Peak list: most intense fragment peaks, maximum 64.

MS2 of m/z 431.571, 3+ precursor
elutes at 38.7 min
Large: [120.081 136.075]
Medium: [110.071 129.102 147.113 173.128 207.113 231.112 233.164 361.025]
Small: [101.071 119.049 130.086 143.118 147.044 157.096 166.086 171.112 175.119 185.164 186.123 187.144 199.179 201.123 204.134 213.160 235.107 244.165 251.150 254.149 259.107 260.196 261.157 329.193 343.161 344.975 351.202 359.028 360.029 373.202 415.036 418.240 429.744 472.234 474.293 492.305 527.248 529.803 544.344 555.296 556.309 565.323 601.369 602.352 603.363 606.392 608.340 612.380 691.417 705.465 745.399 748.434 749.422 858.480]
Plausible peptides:
#1 YASILHGSIFGK	near certain, 99%
Monoisotopic mass: 1291.6925 Da
Intensity explained: 59%
Cleavages seen: 8 of 11
Precursor neutral mass: 1291.691 Da
Residues whose order the peaks leave open: S3-I4, G7-I9
Peak assignments:
m/z 110.071: immonium H
m/z 120.081: immonium F
m/z 129.102: y1-H2O
m/z 130.086: y1-NH3
m/z 136.075: immonium Y
m/z 147.113: y1
m/z 173.128: int. SI-CO
m/z 186.123: y2-H2O
m/z 201.123: int. SI
m/z 204.134: y2
m/z 207.113: a2
m/z 233.164: int. IF-CO
m/z 235.107: b2
m/z 251.150: int. LH
m/z 261.157: int. IF
m/z 351.202: y3
m/z 373.202: y7++
m/z 429.744: y8++
m/z 529.803: y10++
m/z 565.323: y11++
m/z 608.340: y6
m/z 745.399: y7
m/z 858.480: y8

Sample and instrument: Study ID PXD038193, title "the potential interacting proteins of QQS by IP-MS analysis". Organism(s): Arabidopsis thaliana. Experimental condition: material: anthers; time: flower stage 12-15; genotype: QQS overexpression (35S:QQS-Flag); extract: anti-FLAG immunoprecipitation. The digest was prepared with trypsin. The instrument in this experiment was LTQ; ions were fragmented by HCD.